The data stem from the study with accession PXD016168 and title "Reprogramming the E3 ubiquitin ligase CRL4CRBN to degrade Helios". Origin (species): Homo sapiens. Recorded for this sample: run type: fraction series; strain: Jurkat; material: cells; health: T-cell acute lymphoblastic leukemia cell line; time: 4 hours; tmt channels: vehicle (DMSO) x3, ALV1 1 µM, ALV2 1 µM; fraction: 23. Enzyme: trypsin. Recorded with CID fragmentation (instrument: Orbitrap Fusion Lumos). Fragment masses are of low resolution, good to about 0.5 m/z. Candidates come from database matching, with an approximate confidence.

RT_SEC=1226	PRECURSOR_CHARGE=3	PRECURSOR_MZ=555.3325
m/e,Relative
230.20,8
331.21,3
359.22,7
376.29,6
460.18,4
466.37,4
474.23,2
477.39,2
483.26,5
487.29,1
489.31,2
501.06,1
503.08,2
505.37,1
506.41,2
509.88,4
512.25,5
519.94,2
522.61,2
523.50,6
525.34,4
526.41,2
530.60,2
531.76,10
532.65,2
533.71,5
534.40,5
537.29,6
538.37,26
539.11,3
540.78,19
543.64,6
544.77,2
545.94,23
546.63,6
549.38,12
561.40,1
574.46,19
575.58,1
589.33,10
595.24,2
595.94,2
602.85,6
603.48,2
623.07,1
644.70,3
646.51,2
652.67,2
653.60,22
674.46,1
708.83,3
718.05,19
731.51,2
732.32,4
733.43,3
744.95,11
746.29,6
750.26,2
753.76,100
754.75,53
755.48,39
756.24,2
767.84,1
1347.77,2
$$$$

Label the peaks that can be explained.
y1 at 376.29 | y3 at 574.46 | y4^2 at 466.37 | y5^2 at 509.88 | y6^2 at 538.37 | y7^2 at 602.85 | y8^2 at 653.60 | b2 at 460.18 | b3 at 589.33 | b4 at 646.51 | b6^2 at 545.94 | a1 at 331.21 | precursor-18^3 at 549.38 | y3 13C at 575.58

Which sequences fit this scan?
[TMT6plex]-ETEGSK[TMT6plex]PTK[TMT6plex] [0.99]

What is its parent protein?
Shugoshin 1 (SGO1, Q5FBB7), residues 416 to 424.

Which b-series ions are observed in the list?
b2, b3, b4 and b6.

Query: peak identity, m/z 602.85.
The peak at m/z 602.85 is the ion y7^2, which here means the last 7 residues (EGSKPTK), charge 2+.

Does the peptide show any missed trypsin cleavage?
Zero.